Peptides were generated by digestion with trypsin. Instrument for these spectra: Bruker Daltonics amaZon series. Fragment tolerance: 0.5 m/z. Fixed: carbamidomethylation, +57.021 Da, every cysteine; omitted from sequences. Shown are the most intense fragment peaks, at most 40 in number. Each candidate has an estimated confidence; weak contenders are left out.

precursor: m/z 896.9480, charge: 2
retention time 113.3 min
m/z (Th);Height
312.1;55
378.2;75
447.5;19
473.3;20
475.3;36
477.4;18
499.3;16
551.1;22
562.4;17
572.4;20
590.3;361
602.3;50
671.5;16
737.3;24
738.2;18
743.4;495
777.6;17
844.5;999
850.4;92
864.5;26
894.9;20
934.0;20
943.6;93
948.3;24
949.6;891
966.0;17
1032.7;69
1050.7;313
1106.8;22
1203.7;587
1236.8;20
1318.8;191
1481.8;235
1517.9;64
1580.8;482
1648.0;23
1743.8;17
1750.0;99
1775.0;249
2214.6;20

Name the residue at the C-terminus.
Lysine [K].

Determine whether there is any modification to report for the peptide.
None.

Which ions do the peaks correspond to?
312.1 b3; 475.3 b4; 499.3 y4-H2O; 562.4 a5; 572.4 b5-H2O; 590.3 b5; 602.3 y10 2+; 743.4 y6; 844.5 y7; 850.4 b7; 943.6 y8; 949.6 b8; 1032.7 b9-H2O; 1050.7 b9; 1106.8 y9; 1203.7 y10; 1318.8 y11; 1481.8 y12; 1517.9 b13; 1580.8 y13

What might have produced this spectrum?
VIVYDPYVTPEQIEK
Posterior probability: 0.99
Lower-ranked matches: -